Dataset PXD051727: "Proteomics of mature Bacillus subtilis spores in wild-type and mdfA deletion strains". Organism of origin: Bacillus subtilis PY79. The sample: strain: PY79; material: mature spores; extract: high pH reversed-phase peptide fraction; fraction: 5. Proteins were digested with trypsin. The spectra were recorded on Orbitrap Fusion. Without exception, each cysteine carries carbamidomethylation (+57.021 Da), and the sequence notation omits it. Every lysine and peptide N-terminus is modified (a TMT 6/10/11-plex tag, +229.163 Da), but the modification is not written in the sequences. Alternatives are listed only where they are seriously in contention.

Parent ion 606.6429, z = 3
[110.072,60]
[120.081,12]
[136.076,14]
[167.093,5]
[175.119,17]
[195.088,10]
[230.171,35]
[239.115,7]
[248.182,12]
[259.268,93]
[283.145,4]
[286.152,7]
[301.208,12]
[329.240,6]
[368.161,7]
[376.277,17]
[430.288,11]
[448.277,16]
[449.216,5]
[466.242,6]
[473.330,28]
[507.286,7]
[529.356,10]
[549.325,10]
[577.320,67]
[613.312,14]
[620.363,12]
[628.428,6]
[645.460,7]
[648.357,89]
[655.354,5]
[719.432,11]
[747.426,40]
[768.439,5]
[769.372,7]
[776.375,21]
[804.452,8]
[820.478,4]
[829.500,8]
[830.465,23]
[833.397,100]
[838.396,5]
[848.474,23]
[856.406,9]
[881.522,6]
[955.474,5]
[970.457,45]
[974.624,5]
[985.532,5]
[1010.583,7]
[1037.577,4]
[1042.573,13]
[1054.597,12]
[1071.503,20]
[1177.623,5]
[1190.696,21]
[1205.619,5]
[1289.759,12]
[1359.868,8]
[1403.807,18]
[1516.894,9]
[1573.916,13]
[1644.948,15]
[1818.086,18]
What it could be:
#1 AFEAVTHGYFYQR 99%
Modified residues: only the fixed ones
Elemental formula: C83[13C]4H121N20[15N]O22
Calculated mass: 1816.9100 Da
Precursor mass error: -1.7 ppm
Cleavages seen: 11 of 12
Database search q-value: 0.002
Protein match: Cell wall hydrolase CwlJ (cwlJ, P42249)
Species: Bacillus subtilis
Precursor neutral mass: 1816.907 Da
Residues the ladder does not order: Y11-Q12
Fragment annotation: 110.072 (immonium H) | 120.081 (immonium F) | 136.076 (immonium Y) | 167.093 (int HG-CO) | 175.119 (y1) | 195.088 (int HG) | 230.171 (tag ion) | 239.115 (int TH) | 286.152 (y2-NH3) | 301.208 (b1) | 368.161 (int GYF) | 448.277 (b2) | 449.216 (y3-NH3) | 466.242 (y3) | 549.325 (a3) | 577.320 (b3) | 613.312 (y4) | 620.363 (a4) | 648.357 (b4) | 719.432 (a5) | 747.426 (b5) | 776.375 (y5) | 820.478 (a6) | 830.465 (b6-H2O) | 833.397 (y6) | 848.474 (b6) | 970.457 (y7) | 985.532 (b7) | 1071.503 (y8) | 1177.623 (a9) | 1205.619 (b9)